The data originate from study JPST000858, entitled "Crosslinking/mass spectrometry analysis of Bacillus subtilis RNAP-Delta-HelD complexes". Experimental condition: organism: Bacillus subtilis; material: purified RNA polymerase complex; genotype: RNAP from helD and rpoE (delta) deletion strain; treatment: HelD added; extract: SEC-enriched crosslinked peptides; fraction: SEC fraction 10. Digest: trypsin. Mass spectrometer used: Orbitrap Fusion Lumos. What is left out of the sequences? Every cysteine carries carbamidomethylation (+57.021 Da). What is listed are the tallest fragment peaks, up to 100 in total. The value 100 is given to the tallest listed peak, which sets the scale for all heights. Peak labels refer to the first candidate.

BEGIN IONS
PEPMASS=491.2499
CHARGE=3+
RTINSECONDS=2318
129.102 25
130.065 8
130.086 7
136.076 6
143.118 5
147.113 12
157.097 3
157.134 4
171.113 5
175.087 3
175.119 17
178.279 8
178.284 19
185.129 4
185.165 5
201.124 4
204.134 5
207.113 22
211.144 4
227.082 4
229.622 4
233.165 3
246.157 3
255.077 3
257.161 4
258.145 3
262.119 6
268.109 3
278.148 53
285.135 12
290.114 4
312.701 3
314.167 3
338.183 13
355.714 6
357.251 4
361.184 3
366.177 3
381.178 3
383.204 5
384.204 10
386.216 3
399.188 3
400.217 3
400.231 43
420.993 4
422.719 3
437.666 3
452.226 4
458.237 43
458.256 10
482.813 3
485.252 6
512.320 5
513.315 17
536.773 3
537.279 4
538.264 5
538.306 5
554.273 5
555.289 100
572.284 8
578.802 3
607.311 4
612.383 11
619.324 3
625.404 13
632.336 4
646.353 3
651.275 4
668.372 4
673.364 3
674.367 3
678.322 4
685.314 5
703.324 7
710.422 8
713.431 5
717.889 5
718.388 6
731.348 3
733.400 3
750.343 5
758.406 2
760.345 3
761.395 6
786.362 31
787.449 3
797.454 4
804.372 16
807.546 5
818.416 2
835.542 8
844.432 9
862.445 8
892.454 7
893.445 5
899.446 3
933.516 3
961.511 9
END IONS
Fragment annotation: 175.119 y1+; 201.124 int VT; 211.144 int LP; 229.622 y4++; 278.148 y5++; 285.135 b2+; 338.183 int HVT; 361.184 y3+; 381.178 int PPGE; 384.204 b3+; 458.237 y4+; 485.252 b4+; 537.279 y5-H2O+; 538.264 y5-NH3+; 554.273 b5-H2O+; 555.289 y5+; 572.284 b5+; 668.372 y6+; 685.314 b6-H2O+; 703.324 b6+; 786.362 b7-H2O+; 804.372 b7+; 899.446 b8-H2O+
Rank 1: FHVTSMTLPPGER
Assignment confidence: 99%
Cleavages seen: 10 of 12
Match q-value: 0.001
Observed mass: 1470.728 Da
Order not fixed by the main ion series: F1-H2, G11-E12